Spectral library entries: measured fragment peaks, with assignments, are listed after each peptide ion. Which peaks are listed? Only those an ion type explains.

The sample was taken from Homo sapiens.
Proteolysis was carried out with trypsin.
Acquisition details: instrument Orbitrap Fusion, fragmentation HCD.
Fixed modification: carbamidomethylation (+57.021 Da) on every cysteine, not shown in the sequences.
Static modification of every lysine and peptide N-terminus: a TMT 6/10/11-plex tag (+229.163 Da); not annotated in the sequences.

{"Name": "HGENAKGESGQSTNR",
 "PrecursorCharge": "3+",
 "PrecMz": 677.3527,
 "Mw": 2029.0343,
 "productMz": [175.12,230.17,339.23,367.23,548.32,553.29,641.35,667.34,671.35,671.68,682.36,739.38,749.35,777.41,777.91,820.92,832.41,928.46,935.42],
 "I": [280,763,187,280,267,246,363,195,457,999,146,202,247,219,233,165,996,518,349],
 "assignment": ["y1","intact tag","a1","b1","b6²⁺","b3","b8²⁺","b4","prec-H2O³⁺","prec-NH3³⁺","y11²⁺","y12²⁺","y7","b11²⁺","b11²⁺ 13C","b12²⁺","y14²⁺","b14²⁺","y9"]}
Confidence in the match: near certain, 99%

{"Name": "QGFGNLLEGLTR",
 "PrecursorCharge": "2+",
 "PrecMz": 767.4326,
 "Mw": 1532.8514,
 "productMz": [175.12,230.17,259.14,330.23,358.23,415.25,446.27,534.32,562.32,575.31,619.34,733.38,758.43,758.92,801.47,818.47,846.47,959.55,972.55,1060.60,1088.59,1119.61,1145.62,1176.64,1258.70,1359.75],
 "I": [465,586,225,258,546,152,732,103,222,134,103,427,176,655,109,113,524,382,258,119,513,194,397,999,177,177],
 "assignment": ["y1","intact tag","y2-NH3","a1","b1","b2","y4","a3","b3","y5","b4","b5","prec-H2O²⁺","prec-NH3²⁺","y7","a6","b6","b7","y9","a8","b8","y10","b9","y11","b10","b11"]}
Confidence in the match: near certain, 99%